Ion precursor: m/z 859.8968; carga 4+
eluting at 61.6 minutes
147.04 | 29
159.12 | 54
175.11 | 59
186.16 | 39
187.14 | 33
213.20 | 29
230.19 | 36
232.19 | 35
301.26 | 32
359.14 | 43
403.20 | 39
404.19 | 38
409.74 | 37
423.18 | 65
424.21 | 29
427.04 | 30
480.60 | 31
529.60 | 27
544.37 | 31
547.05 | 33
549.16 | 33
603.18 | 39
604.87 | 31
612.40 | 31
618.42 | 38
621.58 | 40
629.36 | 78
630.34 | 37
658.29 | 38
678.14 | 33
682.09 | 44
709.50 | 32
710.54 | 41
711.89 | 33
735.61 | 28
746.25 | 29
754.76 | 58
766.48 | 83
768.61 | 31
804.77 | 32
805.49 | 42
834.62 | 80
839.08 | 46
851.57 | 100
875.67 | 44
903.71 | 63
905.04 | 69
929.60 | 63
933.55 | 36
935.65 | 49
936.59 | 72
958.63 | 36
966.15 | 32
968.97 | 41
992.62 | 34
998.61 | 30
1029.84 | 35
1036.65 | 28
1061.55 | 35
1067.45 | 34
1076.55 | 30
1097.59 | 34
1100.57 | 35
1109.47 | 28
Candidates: {"WVHPSQVASTQGTGMGGM[+15.9949]TSMQTMYHGNLLGR": "75%", "WVHPSQVASTQGTGM[+15.9949]GGMTSMQTMYHGNLLGR": "15%", "WVHPSQVASTQGTGMGGMTSM[+15.9949]QTMYHGNLLGR": "5%", "WVHPSQVASTQGTGMGGMTSMQTM[+15.9949]YHGNLLGR": "5%"}
Protein: Fatty acid synthase (MSMEI_4637, I7GCU8) | Taxon: Mycolicibacterium smegmatis | Neutral mass: 3435.558 Da
Matched peaks, taking the likeliest candidate:
mz,ion
175.11,y1
232.19,y2
629.36,y6
766.48,y7
929.60,y8
935.65,y17(2+)
1029.84,y19(2+)
423.18,b3
735.61,b6
992.62,b9
159.12,imm(W)
630.34,y6+i

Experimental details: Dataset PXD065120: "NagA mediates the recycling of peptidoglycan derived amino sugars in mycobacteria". Sample: Mycolicibacterium smegmatis. Recorded for this sample: material: whole cells; medium: Middlebrook 7H9; time: mid-exponential phase (OD600 0.8); genotype: wild type. The protease used was trypsin. Instrument | Orbitrap Fusion. Fragment masses are of low resolution, good to about 0.5 m/z.